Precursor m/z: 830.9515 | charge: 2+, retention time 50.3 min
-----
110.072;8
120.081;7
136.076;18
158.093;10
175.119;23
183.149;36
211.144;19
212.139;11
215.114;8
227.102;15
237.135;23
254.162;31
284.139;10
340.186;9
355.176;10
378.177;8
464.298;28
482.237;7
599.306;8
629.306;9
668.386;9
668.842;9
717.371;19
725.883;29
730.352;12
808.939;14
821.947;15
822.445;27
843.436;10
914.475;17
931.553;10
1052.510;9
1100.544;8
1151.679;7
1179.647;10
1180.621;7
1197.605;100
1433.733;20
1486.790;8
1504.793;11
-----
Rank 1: PLPRPWALTFSYGR
Match probability: 0.99
PTMs: none | Share of listed intensity explained: 79% | Cleavages seen: 9 of 13 | Source protein: Fructose-bisphosphate aldolase C (ALDOC, P09972) | Observed mass: 1659.888 Da | Residues the ladder does not order: P1-L2, P3-R4, S11-G13
Peak identities: 120.081 = Imm-F | 136.076 = Imm-Y | 158.093 = y1-NH3 | 175.119 = y1 | 183.149 = a2 | 211.144 = b2 | 215.114 = y2-NH3 | 254.162 = int PR | 284.139 = int PW | 355.176 = int PWA | 378.177 = y3-NH3 | 464.298 = b4 | 482.237 = y4 | 599.306 = y10²⁺ | 629.306 = y5 | 668.842 = y11-NH3²⁺ | 717.371 = y12-NH3²⁺ | 725.883 = y12²⁺ | 730.352 = y6 | 821.947 = parent-H2O²⁺ | 822.445 = parent-NH3²⁺ | 843.436 = y7 | 914.475 = y8 | 931.553 = b8 | 1100.544 = y9 | 1197.605 = y10 | 1433.733 = y12-NH3 | 1486.790 = b13

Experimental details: Sample from Homo sapiens. Peptides were fragmented with HCD.